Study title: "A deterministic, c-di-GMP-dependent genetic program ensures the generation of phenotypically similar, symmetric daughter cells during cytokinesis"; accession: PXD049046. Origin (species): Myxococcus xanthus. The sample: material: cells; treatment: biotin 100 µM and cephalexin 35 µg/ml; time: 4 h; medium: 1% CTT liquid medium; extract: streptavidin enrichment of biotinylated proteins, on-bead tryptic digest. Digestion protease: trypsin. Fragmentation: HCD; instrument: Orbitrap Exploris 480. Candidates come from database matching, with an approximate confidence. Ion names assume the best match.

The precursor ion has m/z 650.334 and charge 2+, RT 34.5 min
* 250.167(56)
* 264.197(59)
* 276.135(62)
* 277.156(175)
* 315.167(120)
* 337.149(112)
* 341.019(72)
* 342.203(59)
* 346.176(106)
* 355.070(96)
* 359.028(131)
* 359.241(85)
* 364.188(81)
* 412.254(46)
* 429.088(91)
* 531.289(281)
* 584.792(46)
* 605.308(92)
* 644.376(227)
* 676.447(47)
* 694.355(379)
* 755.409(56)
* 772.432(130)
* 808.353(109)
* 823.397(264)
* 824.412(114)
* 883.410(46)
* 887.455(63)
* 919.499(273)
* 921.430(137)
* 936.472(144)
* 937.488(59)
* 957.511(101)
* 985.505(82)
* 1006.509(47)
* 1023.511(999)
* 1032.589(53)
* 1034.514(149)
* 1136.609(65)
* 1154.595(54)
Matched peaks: 1023.51 [y9]; 823.40 [y7]; 277.16 [b2]; 936.47 [y8]; 315.17 [y3]; 346.18 [b3-H2O]; 957.51 [a8]; 985.51 [b8]; 364.19 [b3]; 1136.61 [y10]
Top candidate: YLSIEPLFPAQ with a sodium ion in place of a proton (+21.982 Da) (unlocalised) [90%]
Measured neutral mass: 1298.653 Da